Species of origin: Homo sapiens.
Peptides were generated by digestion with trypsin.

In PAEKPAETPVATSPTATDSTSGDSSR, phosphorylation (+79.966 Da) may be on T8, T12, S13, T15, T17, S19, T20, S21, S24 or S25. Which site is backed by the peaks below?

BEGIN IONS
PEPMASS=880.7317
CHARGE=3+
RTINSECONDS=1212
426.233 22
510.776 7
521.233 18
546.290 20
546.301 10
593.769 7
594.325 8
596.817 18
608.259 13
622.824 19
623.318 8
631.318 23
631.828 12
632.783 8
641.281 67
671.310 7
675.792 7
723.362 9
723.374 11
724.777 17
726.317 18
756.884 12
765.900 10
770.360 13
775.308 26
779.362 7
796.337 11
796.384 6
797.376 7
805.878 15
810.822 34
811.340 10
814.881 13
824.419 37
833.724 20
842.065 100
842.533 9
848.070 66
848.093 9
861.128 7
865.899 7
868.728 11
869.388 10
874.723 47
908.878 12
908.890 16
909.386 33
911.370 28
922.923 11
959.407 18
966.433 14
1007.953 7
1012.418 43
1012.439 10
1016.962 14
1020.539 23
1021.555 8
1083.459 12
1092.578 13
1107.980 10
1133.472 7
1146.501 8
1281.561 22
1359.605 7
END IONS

The observation of b12++ at 596.817 and y14++ at 724.777 is consistent with S13 and inconsistent with T12. For y13++ at 641.281, y13 at 1281.561 and b13 at 1359.605, S13 gives a match and placement on T15 gives none. The signal assigned to y13++ at 641.281, y10 at 1012.418 and y13 at 1281.561 is compatible with S13 and not with T17. site: S13 | peptide: PAEKPAETPVATS[Phospho]PTATDSTSGDSSR.

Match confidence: 0.99
Peak annotations:
  426.23 b4
  510.78 b10++
  521.23 y5
  546.29 b11++
  594.33 b6
  596.82 b12++
  608.26 y6
  631.32 b13-H3PO4++
  641.28 y13++
  671.31 b13-H2O++
  675.79 y14-H3PO4++
  723.36 b7
  724.78 y14++
  726.32 y15-H3PO4++
  765.90 b16-H3PO4++
  770.36 b15-H2O++
  775.31 y15++
  779.36 b15++
  796.34 y8
  805.88 b16-H2O++
  810.82 y16++
  814.88 b16++
  824.42 b8
  848.07 parent-H3PO4+++
  874.72 parent-H2O+++
  908.88 y18++
  911.37 y9
  922.92 b18++
  959.41 y19++
  966.43 b19++
  1007.95 b20-H2O++
  1012.42 y10
  1016.96 b20++
  1020.54 b10
  1083.46 y11
  1107.98 y22++
  1146.50 b23++
  1281.56 y13
  1359.61 b13